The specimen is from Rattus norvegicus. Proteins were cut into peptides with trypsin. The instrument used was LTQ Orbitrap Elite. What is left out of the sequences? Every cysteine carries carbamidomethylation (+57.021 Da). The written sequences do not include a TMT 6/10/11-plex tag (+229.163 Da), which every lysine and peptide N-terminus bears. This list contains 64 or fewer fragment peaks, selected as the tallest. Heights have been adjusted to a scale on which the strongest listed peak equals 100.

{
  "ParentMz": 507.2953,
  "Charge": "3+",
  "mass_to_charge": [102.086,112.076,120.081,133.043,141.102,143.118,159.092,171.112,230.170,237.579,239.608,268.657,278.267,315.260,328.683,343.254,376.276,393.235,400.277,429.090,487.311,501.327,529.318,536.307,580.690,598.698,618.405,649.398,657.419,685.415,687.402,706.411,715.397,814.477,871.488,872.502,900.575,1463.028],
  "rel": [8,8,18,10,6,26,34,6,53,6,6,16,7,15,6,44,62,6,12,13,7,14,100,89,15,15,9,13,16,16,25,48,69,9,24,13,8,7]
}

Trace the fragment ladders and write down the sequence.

A neutral mass of 1518.864 Da follows from the precursor at m/z 507.2953 with charge 3+.

The y series is read from the C-terminus and starts from water plus a proton (19.018):
y1 376.276: +357.258 = K(+229.16)
y2 536.307: +160.031 = C(+57.02)
y4 706.411: +170.104 = a gap consistent with A + V, or G + L/I
Between the last y ion and the whole peptide (MH+): 813.46 = an unresolved gap

b ladder from the N-terminus, baseline proton = 1.007:
b1 343.254: +342.247 = L/I with the terminal +229.16
b2 400.277: +57.023 = G
b3 529.318: +129.041 = E
b4 715.397: +186.079 = W
b? 871.488: +156.091 = a gap consistent with R, or G + V
From: last b ion; to: whole peptide (MH+ - H2O); difference: 630.37 = an unresolved gap

Joining the ladders at b 715.397 and y 706.411: 99.07 = V
Joining the ladders at b 871.488 and y 706.411: 57.02 = G
Joining the ladders at b 871.488 and y 536.307: 113.08 = L/I

The assignment is LGEWVGLCK, and calculation gives its mass as 1518.863 Da. Caveat: nothing in these steps tells L from I.

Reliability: 99%
Ions assigned: 529.32 is b_3+ | 536.31 is y_2+ | 715.40 is b_4+ | 376.28 is y_1+ | 230.17 is whole tag | 706.41 is y_4+ | 343.25 is b_1+ | 159.09 is Imm-W | 143.12 is int GL-CO | 687.40 is a_4+ | 871.49 is b_6+ | 268.66 is y_2++ | 315.26 is a_1+ | 501.33 is a_3+ | 400.28 is b_2+ | 133.04 is Imm-C(cam) | 171.11 is int GL